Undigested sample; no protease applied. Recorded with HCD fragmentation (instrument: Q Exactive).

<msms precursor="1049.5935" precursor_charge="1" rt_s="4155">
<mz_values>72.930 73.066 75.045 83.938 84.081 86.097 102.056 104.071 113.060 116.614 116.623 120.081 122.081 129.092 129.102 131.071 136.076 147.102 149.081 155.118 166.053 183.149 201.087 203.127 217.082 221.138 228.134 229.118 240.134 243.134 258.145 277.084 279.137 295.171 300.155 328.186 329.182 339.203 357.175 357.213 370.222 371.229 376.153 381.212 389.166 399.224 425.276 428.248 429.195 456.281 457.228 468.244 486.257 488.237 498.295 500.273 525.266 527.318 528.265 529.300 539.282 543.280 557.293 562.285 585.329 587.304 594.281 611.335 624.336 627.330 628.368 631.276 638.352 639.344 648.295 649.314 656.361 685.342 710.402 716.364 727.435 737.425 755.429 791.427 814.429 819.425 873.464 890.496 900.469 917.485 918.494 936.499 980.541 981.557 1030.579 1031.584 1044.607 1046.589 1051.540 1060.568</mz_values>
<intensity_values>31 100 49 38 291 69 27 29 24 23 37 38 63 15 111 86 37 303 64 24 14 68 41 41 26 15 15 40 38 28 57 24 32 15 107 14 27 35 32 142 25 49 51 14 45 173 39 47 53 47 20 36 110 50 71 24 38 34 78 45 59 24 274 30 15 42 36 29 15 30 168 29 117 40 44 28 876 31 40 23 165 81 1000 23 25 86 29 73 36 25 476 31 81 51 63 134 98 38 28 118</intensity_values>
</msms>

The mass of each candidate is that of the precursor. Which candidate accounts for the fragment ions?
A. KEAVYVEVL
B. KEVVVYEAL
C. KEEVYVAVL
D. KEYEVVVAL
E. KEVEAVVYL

Option E. Matched fragment ions of the b and y series: 5 for A, 4 for B, 5 for C, 3 for D and 7 for E.

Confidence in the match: 99%
Labelled peaks: 258.145 -> b2; 357.213 -> b3; 486.257 -> b4; 557.293 -> b5; 656.361 -> b6; 755.429 -> b7; 918.494 -> b8; 468.244 -> b4-H2O; 539.282 -> b5-H2O; 638.352 -> b6-H2O; 737.425 -> b7-H2O; 529.300 -> a5; 628.368 -> a6; 727.435 -> a7; 890.496 -> a8; 1031.584 -> p-H2O; 201.087 -> int. EA; 229.118 -> int. EV; 300.155 -> int. VEA; 399.224 -> int. VEAV; 429.195 -> int. EVEA; 84.081 -> imm(K-NH3); 86.097 -> imm(L/I); 102.056 -> imm(E); 136.076 -> imm(Y)